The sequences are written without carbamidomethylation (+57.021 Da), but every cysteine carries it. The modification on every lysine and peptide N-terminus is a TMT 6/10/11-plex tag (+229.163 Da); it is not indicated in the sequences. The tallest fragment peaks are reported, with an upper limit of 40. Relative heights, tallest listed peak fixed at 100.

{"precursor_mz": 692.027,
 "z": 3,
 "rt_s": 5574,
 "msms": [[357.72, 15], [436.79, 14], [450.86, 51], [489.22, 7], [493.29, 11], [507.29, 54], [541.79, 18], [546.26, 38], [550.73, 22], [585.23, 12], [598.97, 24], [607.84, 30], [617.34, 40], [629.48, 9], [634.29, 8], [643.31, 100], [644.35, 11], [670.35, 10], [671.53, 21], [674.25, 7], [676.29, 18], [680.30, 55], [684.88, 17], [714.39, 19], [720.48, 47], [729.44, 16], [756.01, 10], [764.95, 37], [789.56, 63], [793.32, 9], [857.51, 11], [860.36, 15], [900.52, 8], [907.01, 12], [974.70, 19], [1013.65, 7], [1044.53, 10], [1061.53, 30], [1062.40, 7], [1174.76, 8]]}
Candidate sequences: {"AFHEWLSNATAAGQVSR": "99%"}
Formula: C89[13C]4H141N26[15N]O27
Monoisotopic mass: 2073.0595 Da
Cleavages seen: 12 of 16
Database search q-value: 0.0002
Protein match: S-adenosyl-L-methionine-dependent methyltransferases superfamily protein (PAPYR_4433, A0ABQ8UN05)
Measured neutral mass: 2073.059 Da
Assignments:
489.22  y4
546.26  y5
617.34  y6
789.56  y8
860.36  y9
974.70  y10
1061.53  y11
1174.76  y12
585.23  b3
714.39  b4
357.72  b4^2+
900.52  b5
450.86  b5^2+
1013.65  b6
507.29  b6^2+
550.73  b7^2+
607.84  b8^2+
643.31  b9^2+
729.44  b11^2+
764.95  b12^2+
793.32  b13^2+
857.51  b14^2+
907.01  b15^2+
670.35  y7-H2O
1044.53  y11-NH3
598.97  b8-H2O^2+
634.29  b9-H2O^2+
684.88  b10-H2O^2+
720.48  b11-H2O^2+
756.01  b12-H2O^2+
1062.40  y11 13C

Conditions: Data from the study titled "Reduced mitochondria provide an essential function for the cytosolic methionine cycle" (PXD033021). Material from Paratrimastix pyriformis was analysed. Experimental condition: material: cells; tmt channels: differential centrifugation subcellular fractions (LOPIT). Proteins were cut into peptides with trypsin. Instrument: Orbitrap Fusion, CID. Expect fragment mass errors of up to 0.5 m/z.